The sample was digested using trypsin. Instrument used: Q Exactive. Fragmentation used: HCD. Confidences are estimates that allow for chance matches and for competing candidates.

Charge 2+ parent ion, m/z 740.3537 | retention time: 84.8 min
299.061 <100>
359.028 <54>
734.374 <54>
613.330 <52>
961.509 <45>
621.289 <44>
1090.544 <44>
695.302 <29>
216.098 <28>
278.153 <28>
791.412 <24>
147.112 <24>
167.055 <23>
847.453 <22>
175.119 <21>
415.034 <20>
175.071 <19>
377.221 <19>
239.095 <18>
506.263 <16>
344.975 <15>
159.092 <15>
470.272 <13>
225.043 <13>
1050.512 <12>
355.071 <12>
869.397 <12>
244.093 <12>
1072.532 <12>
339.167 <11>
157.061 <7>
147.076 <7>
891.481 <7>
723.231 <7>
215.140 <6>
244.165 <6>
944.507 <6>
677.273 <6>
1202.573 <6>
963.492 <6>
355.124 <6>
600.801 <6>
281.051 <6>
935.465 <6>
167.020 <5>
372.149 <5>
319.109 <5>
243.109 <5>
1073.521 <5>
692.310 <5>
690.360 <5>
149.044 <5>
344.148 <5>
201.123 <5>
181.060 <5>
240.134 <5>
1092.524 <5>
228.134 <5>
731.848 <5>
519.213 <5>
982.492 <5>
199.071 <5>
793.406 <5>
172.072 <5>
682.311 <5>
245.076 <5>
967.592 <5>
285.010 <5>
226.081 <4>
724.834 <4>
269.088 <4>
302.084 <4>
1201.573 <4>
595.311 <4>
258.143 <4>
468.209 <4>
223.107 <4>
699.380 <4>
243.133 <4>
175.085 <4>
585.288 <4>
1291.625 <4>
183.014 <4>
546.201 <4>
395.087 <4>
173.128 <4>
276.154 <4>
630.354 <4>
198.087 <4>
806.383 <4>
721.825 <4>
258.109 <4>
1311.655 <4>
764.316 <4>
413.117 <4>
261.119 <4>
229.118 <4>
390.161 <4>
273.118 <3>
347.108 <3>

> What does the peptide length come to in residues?
Length: 13 residues.

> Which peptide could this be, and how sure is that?
SSSQENLLDEVMK
Reliability: almost certain, 99%

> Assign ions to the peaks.
147.076  a2
147.112  y1
157.061  b2-H2O
175.071  b2
244.093  b3-H2O
278.153  y2
344.148  internal-DEV
372.149  b4-H2O
377.221  y3
390.161  b4
506.263  y4
600.801  y10-H2O 2+
621.289  y5
734.374  y6
847.453  y7
961.509  y8
1072.532  y9-H2O
1073.521  y9-NH3
1090.544  y9
1201.573  y10-NH3
1202.573  y10-NH3 isotope